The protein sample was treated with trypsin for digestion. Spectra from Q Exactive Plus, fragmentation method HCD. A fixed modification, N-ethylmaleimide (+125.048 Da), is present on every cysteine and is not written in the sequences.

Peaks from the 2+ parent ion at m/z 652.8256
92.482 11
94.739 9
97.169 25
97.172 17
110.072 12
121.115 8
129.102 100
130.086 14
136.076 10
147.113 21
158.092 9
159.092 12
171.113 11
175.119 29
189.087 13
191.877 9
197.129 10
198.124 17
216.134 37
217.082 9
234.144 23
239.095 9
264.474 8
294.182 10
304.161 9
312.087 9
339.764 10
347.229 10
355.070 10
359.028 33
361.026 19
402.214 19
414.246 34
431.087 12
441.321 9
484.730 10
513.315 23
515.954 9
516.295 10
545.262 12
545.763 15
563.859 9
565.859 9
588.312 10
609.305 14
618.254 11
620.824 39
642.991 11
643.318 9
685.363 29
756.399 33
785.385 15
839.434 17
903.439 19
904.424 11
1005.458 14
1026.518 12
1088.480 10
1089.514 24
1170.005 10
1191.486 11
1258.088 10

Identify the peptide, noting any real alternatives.
SKWM[+15.9949]AGDVPAAR, almost certain, 99%

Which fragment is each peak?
{"y1-NH3": 158.092, "imm(W)": 159.092, "y1": 175.119, "b2-H2O": 198.124, "b2": 216.134, "b3": 402.214, "y4": 414.246, "y5": 513.315, "y10++": 545.262, "y10++ 13C": 545.763, "y11++": 609.305, "parent-CH4SO++": 620.824, "y7": 685.363, "y8": 756.399, "y9-CH4SO": 839.434, "y9": 903.439, "y10": 1089.514}

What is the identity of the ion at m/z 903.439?
m/z 903.439 is labelled y9, which refers to the last 9 residues (MAGDVPAAR), charge 1+.

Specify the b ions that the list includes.
b2 and b3.

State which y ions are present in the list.
y1, y4, y5, y7, y8, y9, y10 and y11.